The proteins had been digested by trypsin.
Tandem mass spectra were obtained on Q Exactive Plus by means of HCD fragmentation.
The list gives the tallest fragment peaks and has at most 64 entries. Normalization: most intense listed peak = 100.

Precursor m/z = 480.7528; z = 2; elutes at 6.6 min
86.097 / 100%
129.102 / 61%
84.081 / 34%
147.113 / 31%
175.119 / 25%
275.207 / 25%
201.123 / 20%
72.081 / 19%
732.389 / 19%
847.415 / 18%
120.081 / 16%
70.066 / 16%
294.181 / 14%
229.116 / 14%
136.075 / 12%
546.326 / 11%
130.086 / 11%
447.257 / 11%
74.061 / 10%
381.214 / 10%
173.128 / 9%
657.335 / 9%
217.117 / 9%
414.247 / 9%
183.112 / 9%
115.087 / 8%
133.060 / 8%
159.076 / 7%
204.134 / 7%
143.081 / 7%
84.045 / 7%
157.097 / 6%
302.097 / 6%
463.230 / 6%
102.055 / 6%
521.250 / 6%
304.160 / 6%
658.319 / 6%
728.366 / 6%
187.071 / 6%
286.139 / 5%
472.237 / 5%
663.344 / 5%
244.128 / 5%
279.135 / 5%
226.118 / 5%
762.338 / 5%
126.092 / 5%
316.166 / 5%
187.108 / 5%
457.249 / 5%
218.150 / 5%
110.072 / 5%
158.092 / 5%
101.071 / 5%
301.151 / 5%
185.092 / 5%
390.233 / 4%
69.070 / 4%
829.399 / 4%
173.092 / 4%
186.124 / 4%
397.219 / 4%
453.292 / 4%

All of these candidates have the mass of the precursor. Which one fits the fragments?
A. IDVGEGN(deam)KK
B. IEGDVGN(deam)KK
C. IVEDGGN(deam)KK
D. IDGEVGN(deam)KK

D fits best.

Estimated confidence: secure
Matched peaks: 86.097 (imm(L/I)), 129.102 (y1-18), 84.081 (imm(K-17)), 147.113 (y1), 275.207 (y2), 201.123 (a2), 72.081 (imm(V)), 732.389 (y7), 847.415 (y8), 229.116 (b2), 546.326 (y5), 130.086 (y1-17), 447.257 (y4), 159.076 (GE-28 internal), 84.045 (imm(E-18)), 157.097 (VG internal), 302.097 (DGE internal), 102.055 (imm(E)), 187.071 (GE internal), 286.139 (b3), 472.237 (precursor-17^2), 244.128 (N(deam)K internal), 301.151 (GN(deam)K internal), 390.233 (y3), 829.399 (y8-18)